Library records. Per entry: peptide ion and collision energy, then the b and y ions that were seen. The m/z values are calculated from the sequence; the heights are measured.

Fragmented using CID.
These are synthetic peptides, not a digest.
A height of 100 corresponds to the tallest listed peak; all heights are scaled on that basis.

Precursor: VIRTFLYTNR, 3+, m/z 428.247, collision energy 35
175.119 1 y1
185.134 8 b3++
195.608 4 y3++
213.160 6 b2
235.658 1 b4++
277.140 47 y4++
289.162 10 y2
309.192 11 b5++
333.682 12 y5++
365.734 72 b6++
369.261 4 b3
390.210 67 y3
407.216 3 y6++
447.266 20 b7++
457.740 1 y7++
470.309 2 b4
497.790 5 b8++
535.791 44 y8++
553.273 100 y4
592.333 11 y9++
617.377 25 b5
666.357 8 y5
730.461 38 b6
813.425 1 y6
893.524 2 b7

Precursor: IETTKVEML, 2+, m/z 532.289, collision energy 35
243.134 44 b2
263.142 13 y2
287.166 1 b5++
310.178 1 y5++
336.700 1 b6++
344.182 12 b3
392.185 7 y3
401.221 26 b7++
445.229 8 b4
466.742 100 b8++
475.747 39 y8++
491.253 19 y4
573.324 6 b5
619.348 4 y5
672.393 9 b6
720.396 12 y6
801.435 19 b7
821.444 100 y7
932.476 28 b8
950.486 5 y8

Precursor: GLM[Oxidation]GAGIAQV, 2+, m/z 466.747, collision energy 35
171.113 3 b2
246.145 16 y2
317.182 47 y3
318.148 21 b3
375.170 33 b4
430.266 19 y4
446.207 100 b5
487.287 92 y5
503.228 19 b6
558.325 5 y6
615.346 18 y7
616.312 64 b7
687.349 29 b8
762.381 1 y8
815.408 63 b9
875.466 1 y9

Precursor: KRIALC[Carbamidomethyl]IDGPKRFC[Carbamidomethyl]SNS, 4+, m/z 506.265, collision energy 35
157.113 1 b4+++
194.808 1 b5+++
220.093 1 y2
235.166 1 b4++
248.151 1 b6+++
285.203 2 b2
285.846 1 b7+++
291.708 4 b5++
300.145 1 y7+++
307.125 1 y3
343.195 1 b9+++
371.723 11 b6++
385.666 1 y6++
398.287 2 b3
418.245 2 b11+++
427.540 2 y11+++
428.265 10 b7++
449.714 4 y7++
467.155 5 y4
469.325 30 b4
470.278 11 b12+++
485.779 71 b8++
514.289 3 b9++
519.301 9 b13+++
526.751 68 y9++
542.257 9 y14+++
562.816 4 b10++
572.645 8 b14+++
579.952 3 y15+++
582.409 5 b5
584.264 24 y10++
601.655 6 b15+++
614.224 5 y5
626.863 9 b11++
631.986 10 y16+++
639.670 100 b16+++
640.806 54 y11++
720.822 24 y12++
742.439 2 b6
770.325 1 y6
777.364 3 y13++
778.448 2 b13++
812.882 1 y14++
855.523 1 b7
858.463 2 b14++
869.424 1 y15++
898.420 1 y7
947.475 1 y16++
959.001 1 b16++
970.550 2 b8
1027.572 1 b9
1052.494 1 y9
1124.625 1 b10
1167.521 1 y10